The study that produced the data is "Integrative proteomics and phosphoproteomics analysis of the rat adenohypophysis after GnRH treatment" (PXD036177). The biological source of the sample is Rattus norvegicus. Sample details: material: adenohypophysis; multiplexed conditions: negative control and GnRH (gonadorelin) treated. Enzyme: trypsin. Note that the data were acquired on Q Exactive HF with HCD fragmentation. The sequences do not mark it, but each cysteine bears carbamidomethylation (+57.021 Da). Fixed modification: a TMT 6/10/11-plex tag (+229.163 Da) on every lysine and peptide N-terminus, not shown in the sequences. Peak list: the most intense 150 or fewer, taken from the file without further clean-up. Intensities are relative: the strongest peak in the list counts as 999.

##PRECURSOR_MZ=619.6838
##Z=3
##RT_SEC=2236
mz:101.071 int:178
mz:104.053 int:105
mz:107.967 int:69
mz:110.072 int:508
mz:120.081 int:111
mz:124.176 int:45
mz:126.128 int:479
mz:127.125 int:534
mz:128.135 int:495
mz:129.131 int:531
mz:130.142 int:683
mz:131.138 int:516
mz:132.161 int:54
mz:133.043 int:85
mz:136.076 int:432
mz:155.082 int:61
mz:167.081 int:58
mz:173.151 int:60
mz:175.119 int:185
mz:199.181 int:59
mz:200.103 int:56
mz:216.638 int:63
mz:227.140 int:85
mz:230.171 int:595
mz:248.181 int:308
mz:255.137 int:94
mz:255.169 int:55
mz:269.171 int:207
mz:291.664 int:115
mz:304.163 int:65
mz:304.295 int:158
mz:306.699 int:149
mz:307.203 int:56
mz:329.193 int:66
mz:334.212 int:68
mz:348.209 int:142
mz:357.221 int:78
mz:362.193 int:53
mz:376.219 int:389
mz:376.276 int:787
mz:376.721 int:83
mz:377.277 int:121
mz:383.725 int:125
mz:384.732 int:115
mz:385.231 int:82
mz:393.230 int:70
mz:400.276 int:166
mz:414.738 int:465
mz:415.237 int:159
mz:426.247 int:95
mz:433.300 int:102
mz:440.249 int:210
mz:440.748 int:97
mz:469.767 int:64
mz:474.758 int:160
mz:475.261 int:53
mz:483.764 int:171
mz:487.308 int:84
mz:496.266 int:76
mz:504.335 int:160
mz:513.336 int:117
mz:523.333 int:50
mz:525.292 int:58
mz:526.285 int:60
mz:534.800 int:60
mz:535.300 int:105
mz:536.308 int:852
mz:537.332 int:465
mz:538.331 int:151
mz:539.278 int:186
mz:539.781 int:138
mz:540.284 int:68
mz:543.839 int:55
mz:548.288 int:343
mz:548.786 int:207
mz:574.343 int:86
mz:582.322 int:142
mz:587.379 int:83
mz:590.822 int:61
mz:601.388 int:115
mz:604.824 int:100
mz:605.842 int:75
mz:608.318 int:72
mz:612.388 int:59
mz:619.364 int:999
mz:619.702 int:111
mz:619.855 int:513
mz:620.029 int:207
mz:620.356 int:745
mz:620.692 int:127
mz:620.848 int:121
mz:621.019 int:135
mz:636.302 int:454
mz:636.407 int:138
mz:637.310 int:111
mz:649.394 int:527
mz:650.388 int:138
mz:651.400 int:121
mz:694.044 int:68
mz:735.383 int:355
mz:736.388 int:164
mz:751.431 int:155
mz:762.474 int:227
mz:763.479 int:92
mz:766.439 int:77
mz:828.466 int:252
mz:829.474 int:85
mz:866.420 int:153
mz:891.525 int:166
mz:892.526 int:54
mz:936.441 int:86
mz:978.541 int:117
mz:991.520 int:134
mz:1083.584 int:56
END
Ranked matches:
#1 GIHVDQSELLCK - 99%
PTMs: only the fixed ones
Molecular formula: C75[13C]8H139N19[15N]2O24S
Monoisotopic mass: 1856.0232 Da
Error: +3.4 ppm
Backbone bonds with an ion: 10 of 11
Residues the ladder does not order: G1-I2
Fragment assignments: 376.276 [y1], 536.308 [y2], 649.394 [y3], 762.474 [y4], 891.525 [y5], 978.541 [y6], 400.276 [b2], 537.332 [b3], 269.171 [b3^2+], 636.407 [b4], 751.431 [b5], 376.219 [b5^2+], 440.249 [b6^2+], 483.764 [b7^2+], 548.288 [b8^2+], 604.824 [b9^2+], 474.758 [b7-18^2+], 539.278 [b8-18^2+], 101.071 [imm(Q)], 110.072 [imm(H)], 133.043 [imm(C(cam))], 230.171 [whole tag], 126.128 [reporter ion], 127.125 [reporter ion], 128.135 [reporter ion], 129.131 [reporter ion], 130.142 [reporter ion], 131.138 [reporter ion], 376.721 [b5^2+ 13C], 377.277 [y1 13C], 440.748 [b6^2+ 13C], 475.261 [b7-18^2+ 13C], 538.331 [b3 13C], 539.781 [b8-18^2+ 13C], 540.284 [b8-18^2+ 13C2], 548.786 [b8^2+ 13C], 763.479 [y4 13C], 892.526 [y5 13C]